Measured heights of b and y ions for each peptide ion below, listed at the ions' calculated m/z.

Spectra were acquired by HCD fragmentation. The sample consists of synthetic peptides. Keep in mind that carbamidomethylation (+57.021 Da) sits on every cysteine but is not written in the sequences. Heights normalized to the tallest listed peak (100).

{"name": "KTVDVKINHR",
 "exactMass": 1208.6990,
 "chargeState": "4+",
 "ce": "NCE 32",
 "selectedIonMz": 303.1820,
 "mzs": [156.593, 175.119, 213.614, 230.150, 270.156, 312.178, 334.204, 383.738, 426.221, 441.251, 444.245, 539.305, 541.309, 667.400, 766.468],
 "intensities": [8, 73, 3, 3, 7, 22, 35, 8, 93, 3, 4, 100, 5, 30, 3],
 "ion": ["y2(2+)", "y1", "y3(2+)", "b2", "y4(2+)", "y2", "y5(2+)", "y6(2+)", "y3", "y7(2+)", "b4", "y4", "y9(2+)", "y5", "y6"]}

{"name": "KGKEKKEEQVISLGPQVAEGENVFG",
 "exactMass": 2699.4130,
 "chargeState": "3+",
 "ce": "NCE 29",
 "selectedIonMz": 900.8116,
 "mzs": [186.124, 223.108, 314.219, 543.301, 592.835, 649.377, 692.893, 749.435, 777.946, 826.473, 890.502, 940.036, 975.555, 1040.076, 1068.587, 1133.108, 1184.663, 1190.129, 1239.664, 1297.747, 1497.864],
 "intensities": [15, 100, 8, 10, 46, 83, 37, 57, 57, 10, 85, 86, 62, 60, 21, 46, 17, 88, 68, 27, 14],
 "ion": ["b2", "y2", "b3", "b9(2+)", "b10(2+)", "b11(2+)", "b12(2+)", "b13(2+)", "b14(2+)", "b15(2+)", "b16(2+)", "b17(2+)", "b18(2+)", "b19(2+)", "b20(2+)", "b21(2+)", "b10", "b22(2+)", "b23(2+)", "b11", "b13"]}

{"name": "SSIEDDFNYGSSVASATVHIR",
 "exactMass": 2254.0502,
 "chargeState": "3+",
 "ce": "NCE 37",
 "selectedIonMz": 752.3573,
 "mzs": [175.071, 175.119, 213.135, 288.155, 288.203, 313.193, 348.711, 392.227, 417.198, 425.262, 427.746, 477.280, 524.330, 532.225, 564.312, 592.823, 625.378, 647.252, 674.354, 696.415, 731.376, 783.447, 794.320, 854.484, 908.363, 953.553, 1040.585, 1071.427, 1127.617, 1184.638, 1347.702, 1461.745],
 "intensities": [17, 19, 2, 7, 11, 2, 1, 3, 3, 26, 3, 1, 14, 2, 1, 2, 24, 4, 1, 25, 1, 64, 1, 100, 3, 22, 23, 1, 16, 47, 15, 5],
 "ion": ["b2", "y1", "y3(2+)", "b3", "y2", "y5(2+)", "y6(2+)", "y7(2+)", "b4", "y3", "y8(2+)", "y9(2+)", "y4", "b5", "y11(2+)", "y12(2+)", "y5", "b6", "y13(2+)", "y6", "y14(2+)", "y7", "b7", "y8", "b8", "y9", "y10", "b9", "y11", "y12", "y13", "y14"]}

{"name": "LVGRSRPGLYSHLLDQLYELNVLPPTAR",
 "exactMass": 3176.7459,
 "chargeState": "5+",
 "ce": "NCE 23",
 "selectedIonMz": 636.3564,
 "mzs": [175.119, 213.160, 222.632, 271.158, 327.700, 347.204, 441.914, 444.257, 479.609, 517.304, 541.309, 555.646, 598.332, 636.027, 636.851, 654.393, 662.368, 690.381, 718.910, 733.395, 753.462, 771.090, 775.452, 809.104, 832.965, 837.120, 842.127, 867.505, 896.995, 953.536, 1035.068, 1099.589, 1156.131, 1213.153, 1262.687],
 "intensities": [1, 1, 1, 21, 3, 1, 1, 7, 1, 1, 100, 2, 11, 22, 4, 15, 2, 11, 2, 55, 3, 21, 2, 52, 4, 1, 19, 2, 3, 4, 2, 3, 1, 3, 1],
 "ion": ["y1", "b2", "y4(2+)", "y5(2+)", "y6(2+)", "y3", "b12(3+)", "y4", "b13(3+)", "b14(3+)", "y5", "b15(3+)", "b16(3+)", "b17(3+)", "y11(2+)", "y6", "b12(2+)", "b18(3+)", "b13(2+)", "b19(3+)", "y7", "b20(3+)", "b14(2+)", "b21(3+)", "b15(2+)", "y22(3+)", "b22(3+)", "y8", "b16(2+)", "b17(2+)", "b18(2+)", "b19(2+)", "b20(2+)", "b21(2+)", "b22(2+)"]}

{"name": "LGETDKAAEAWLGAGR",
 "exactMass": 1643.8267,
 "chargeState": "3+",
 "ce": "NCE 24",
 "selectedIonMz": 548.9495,
 "mzs": [171.113, 175.119, 232.140, 237.145, 300.155, 303.178, 330.185, 360.199, 365.703, 393.703, 458.225, 473.283, 493.743, 516.230, 565.309, 586.783, 622.823, 643.325, 644.325, 659.362, 671.836, 673.347, 715.362, 730.399, 737.868, 766.379, 786.399, 859.442, 915.442, 986.479, 1001.516, 1172.558],
 "intensities": [7, 2, 2, 8, 3, 6, 9, 100, 1, 2, 5, 51, 12, 2, 1, 20, 2, 8, 3, 16, 1, 8, 1, 6, 11, 29, 3, 2, 9, 35, 1, 14],
 "ion": ["b2", "y1", "y2", "y5(2+)", "b3", "y3", "y6(2+)", "y4", "y7(2+)", "b8(2+)", "b9(2+)", "y5", "b10(2+)", "b5", "y11(2+)", "b11(2+)", "y12(2+)", "b12(2+)", "b6", "y6", "b13(2+)", "y13(2+)", "b7", "y7", "y14(2+)", "y15(2+)", "b8", "y8", "b9", "b10", "y10", "b11"]}

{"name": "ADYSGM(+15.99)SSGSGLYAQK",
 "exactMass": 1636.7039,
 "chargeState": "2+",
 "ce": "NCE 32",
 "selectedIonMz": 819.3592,
 "mzs": [147.113, 187.071, 275.171, 346.208, 350.135, 437.167, 494.188, 509.272, 572.769, 601.280, 622.356, 641.224, 644.796, 679.377, 726.327, 728.256, 766.409, 823.431, 872.309, 910.463, 997.495, 1016.363, 1129.447, 1144.530, 1201.552, 1288.584, 1451.647],
 "intensities": [25, 17, 27, 66, 24, 12, 10, 65, 4, 3, 11, 8, 3, 30, 5, 3, 21, 62, 1, 63, 100, 2, 3, 17, 46, 29, 2],
 "ion": ["y1", "b2", "y2", "y3", "b3", "b4", "b5", "y4", "y11(2+)", "y12(2+)", "y5", "b6", "y13(2+)", "y6", "y14(2+)", "b7", "y7", "y8", "b9", "y9", "y10", "b11", "b12", "y11", "y12", "y13", "y14"]}

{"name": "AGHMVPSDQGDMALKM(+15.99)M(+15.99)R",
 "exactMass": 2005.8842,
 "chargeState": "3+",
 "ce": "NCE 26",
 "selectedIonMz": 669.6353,
 "mzs": [175.119, 266.125, 397.165, 456.727, 496.234, 548.230, 606.780, 664.294, 756.336, 795.345, 805.870, 871.391],
 "intensities": [9, 27, 23, 5, 40, 4, 12, 22, 100, 4, 29, 22],
 "ion": ["y1", "b3", "b4", "y7(2+)", "b5", "b11(2+)", "y10(2+)", "y11(2+)", "y13(2+)", "b8", "y14(2+)", "y15(2+)"]}

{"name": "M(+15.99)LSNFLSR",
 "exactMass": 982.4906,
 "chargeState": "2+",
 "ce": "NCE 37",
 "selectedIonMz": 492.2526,
 "mzs": [175.119, 261.127, 262.151, 348.159, 375.235, 522.303, 609.270, 636.346, 723.378, 836.462],
 "intensities": [22, 17, 28, 2, 17, 19, 1, 33, 100, 17],
 "ion": ["y1", "b2", "y2", "b3", "y3", "y4", "b5", "y5", "y6", "y7"]}

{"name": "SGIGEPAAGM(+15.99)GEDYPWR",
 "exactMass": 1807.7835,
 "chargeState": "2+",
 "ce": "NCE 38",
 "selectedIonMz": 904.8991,
 "mzs": [145.061, 175.119, 258.145, 315.166, 361.198, 444.209, 458.251, 621.314, 683.298, 736.341, 865.384, 922.405, 1069.441, 1126.462, 1197.499, 1268.536, 1365.589],
 "intensities": [2, 19, 11, 13, 5, 8, 42, 100, 12, 15, 5, 29, 3, 9, 12, 8, 14],
 "ion": ["b2", "y1", "b3", "b4", "y2", "b5", "y3", "y4", "y12(2+)", "y5", "y6", "y7", "y8", "y9", "y10", "y11", "y12"]}

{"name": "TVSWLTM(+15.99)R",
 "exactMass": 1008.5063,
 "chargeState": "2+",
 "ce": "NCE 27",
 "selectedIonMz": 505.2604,
 "mzs": [175.119, 201.123, 268.647, 288.155, 322.154, 361.686, 405.202, 423.202, 454.737, 474.235, 536.286, 587.319, 722.365, 809.397, 908.466],
 "intensities": [2, 39, 1, 7, 1, 2, 8, 14, 1, 2, 26, 1, 15, 100, 1],
 "ion": ["y1", "b2", "y4(2+)", "b3", "y2", "y5(2+)", "y6(2+)", "y3", "y7(2+)", "b4", "y4", "b5", "y5", "y6", "y7"]}

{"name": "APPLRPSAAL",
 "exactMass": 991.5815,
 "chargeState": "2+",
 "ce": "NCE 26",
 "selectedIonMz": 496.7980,
 "mzs": [132.102, 169.097, 203.139, 266.150, 274.176, 360.214, 361.208, 379.234, 395.732, 412.753, 431.251, 458.261, 461.279, 535.335, 614.362, 719.420, 727.446, 790.457, 824.499, 861.494, 921.552],
 "intensities": [4, 26, 2, 1, 1, 1, 1, 1, 4, 7, 6, 2, 54, 3, 2, 1, 3, 4, 100, 5, 2],
 "ion": ["y1", "b2", "y2", "b3", "y3", "b7(2+)", "y4", "b4", "b8(2+)", "y8(2+)", "b9(2+)", "y5", "y9(2+)", "b5", "y6", "b7", "y7", "b8", "y8", "b9", "y9"]}